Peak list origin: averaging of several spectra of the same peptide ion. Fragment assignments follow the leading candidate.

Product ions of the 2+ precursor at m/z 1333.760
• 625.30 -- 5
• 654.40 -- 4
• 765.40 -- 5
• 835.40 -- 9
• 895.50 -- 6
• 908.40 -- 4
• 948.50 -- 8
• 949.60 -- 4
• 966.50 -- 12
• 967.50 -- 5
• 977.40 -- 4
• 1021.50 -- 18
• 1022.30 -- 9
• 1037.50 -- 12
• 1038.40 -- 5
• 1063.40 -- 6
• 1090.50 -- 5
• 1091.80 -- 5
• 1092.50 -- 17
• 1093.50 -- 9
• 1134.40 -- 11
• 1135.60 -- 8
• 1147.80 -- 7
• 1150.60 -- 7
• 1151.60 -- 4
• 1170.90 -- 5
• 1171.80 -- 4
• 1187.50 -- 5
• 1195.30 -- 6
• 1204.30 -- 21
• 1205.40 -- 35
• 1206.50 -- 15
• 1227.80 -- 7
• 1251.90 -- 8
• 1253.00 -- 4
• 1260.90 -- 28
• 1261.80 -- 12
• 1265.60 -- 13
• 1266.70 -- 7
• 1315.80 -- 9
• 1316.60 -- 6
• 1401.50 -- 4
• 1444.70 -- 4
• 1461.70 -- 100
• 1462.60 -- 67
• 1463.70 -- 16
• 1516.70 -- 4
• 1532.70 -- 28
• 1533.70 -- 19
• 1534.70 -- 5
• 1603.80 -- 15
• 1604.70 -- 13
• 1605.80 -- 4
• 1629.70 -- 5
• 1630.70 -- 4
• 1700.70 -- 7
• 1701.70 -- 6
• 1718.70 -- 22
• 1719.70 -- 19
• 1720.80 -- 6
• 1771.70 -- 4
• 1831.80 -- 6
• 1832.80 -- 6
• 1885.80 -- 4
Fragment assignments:
b6 625.30
y6 654.40
b8 835.40
y8 895.50
b9 948.50
b9 iso1 949.60
y9 966.50
y9 iso1 967.50
y20++ 1021.50
y10 1037.50
y10 iso1 1038.40
b10 1063.40
b11 1134.40
y11 1150.60
y11 iso1 1151.60
b12-H2O 1187.50
b24++ 1204.30
y24++ 1227.80
b25++ 1260.90
y12 1265.60
y12 iso1 1266.70
y14-NH3 1444.70
y14 1461.70
y14 iso1 1462.60
b15 1516.70
y15 1532.70
y15 iso1 1533.70
y16 1603.80
y16 iso1 1604.70
b16 1629.70
b16 iso1 1630.70
y17 1718.70
y17 iso1 1719.70
y18 1831.80
y18 iso1 1832.80
Potential peptides:
1) LVLAIDPLLDAAPVDIAALQHGSLLQ | 0.99
Explained intensity: 69%; Cleavages seen: 15 of 25

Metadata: The sample derives from Rattus norvegicus. Fragmentation type: CID. Fragment masses are of low resolution, good to about 0.5 m/z.